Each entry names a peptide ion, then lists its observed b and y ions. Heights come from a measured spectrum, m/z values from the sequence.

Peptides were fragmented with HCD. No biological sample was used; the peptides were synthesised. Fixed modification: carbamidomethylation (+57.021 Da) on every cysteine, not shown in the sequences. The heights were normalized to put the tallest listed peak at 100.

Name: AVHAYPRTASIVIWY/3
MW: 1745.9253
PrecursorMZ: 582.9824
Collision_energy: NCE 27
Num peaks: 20
171.113 1 b2
182.081 41 y1
308.172 6 b3
368.160 22 y2
379.209 5 b4
481.245 1 y3
484.259 1 b9++
527.775 8 b10++
542.272 4 b5
584.317 42 b11++
603.338 1 y10++
633.851 100 b12++
690.393 33 b13++
783.433 4 b14++
952.514 1 y8
967.511 1 b9
1054.543 1 b10
1167.627 5 b11
1266.695 10 b12
1379.779 6 b13

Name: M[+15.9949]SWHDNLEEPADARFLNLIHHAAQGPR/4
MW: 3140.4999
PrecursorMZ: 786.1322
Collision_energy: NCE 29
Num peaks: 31
175.119 28 y1
235.075 6 b2
329.193 7 y3
368.696 83 y7++
421.154 18 b3
437.226 84 y8++
457.252 8 y4
528.289 33 y5
558.213 15 b4
567.653 84 y15+++
599.326 87 y6
607.331 7 y11++
662.026 45 y18+++
705.040 16 y19+++
719.334 13 b18+++
736.385 100 y7
737.407 42 y13++
748.054 10 y20+++
802.715 13 b20+++
862.105 17 y23+++
873.444 49 y8
907.792 30 y24+++
938.445 15 b24+++
992.535 22 y18++
1021.955 14 b17++
1078.497 29 b18++
1121.577 13 y20++
1135.039 22 b19++
1158.452 13 b9
1203.568 11 b20++
1441.569 11 b12

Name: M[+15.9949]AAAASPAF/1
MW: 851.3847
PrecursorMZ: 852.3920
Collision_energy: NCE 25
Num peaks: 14
219.080 18 b2
237.123 2 y2
290.117 23 b3
334.176 57 y3
361.154 38 b4
421.208 50 y4
432.191 43 b5
492.245 7 y5
519.223 100 b6
563.282 9 y6
616.276 6 b7
634.320 9 y7
687.313 18 b8
705.357 1 y8

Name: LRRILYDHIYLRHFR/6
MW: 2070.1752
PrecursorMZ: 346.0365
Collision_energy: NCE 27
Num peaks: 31
161.597 4 y2++
175.119 28 y1
213.650 35 b3++
230.127 6 y3++
243.482 1 y5+++
270.192 17 b2
297.836 6 y6+++
308.177 14 y4++
322.187 50 y2
326.734 33 b5++
335.531 9 y7+++
356.542 8 b8+++
364.719 35 y5++
381.217 51 y8+++
408.266 12 b6++
419.560 19 y9+++
426.294 5 b3
446.251 100 y6++
448.591 1 b10+++
459.246 11 y3
465.780 99 b7++
473.914 13 y10+++
502.793 42 y7++
511.609 2 y11+++
534.309 26 b8++
538.319 3 b12+++
571.323 11 y8++
590.851 4 b9++
628.836 7 y9++
672.383 2 b10++
710.368 3 y10++

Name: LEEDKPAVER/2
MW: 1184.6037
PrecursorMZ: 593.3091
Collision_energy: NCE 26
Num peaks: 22
175.119 10 y1
243.134 40 b2
286.164 1 y5++
304.162 3 y2
350.211 6 y6++
372.177 11 b3
403.230 2 y3
407.725 6 y7++
472.246 46 y8++
474.267 4 y4
487.203 20 b4
536.767 45 y9++
571.320 100 y5
615.298 10 b5
699.415 25 y6
712.351 2 b6
783.388 1 b7
814.442 23 y7
882.457 2 b8
943.484 33 y8
1011.499 5 b9
1072.527 3 y9

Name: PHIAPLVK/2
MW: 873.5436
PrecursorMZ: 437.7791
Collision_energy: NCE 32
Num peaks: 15
147.113 52 y1
210.124 4 b4++
235.119 100 b2
246.181 20 y2
258.650 5 b5++
348.203 14 b3
389.253 75 y7++
419.240 30 b4
456.318 43 y4
516.293 10 b5
527.355 27 y5
629.377 26 b6
640.439 48 y6
728.445 5 b7
777.498 10 y7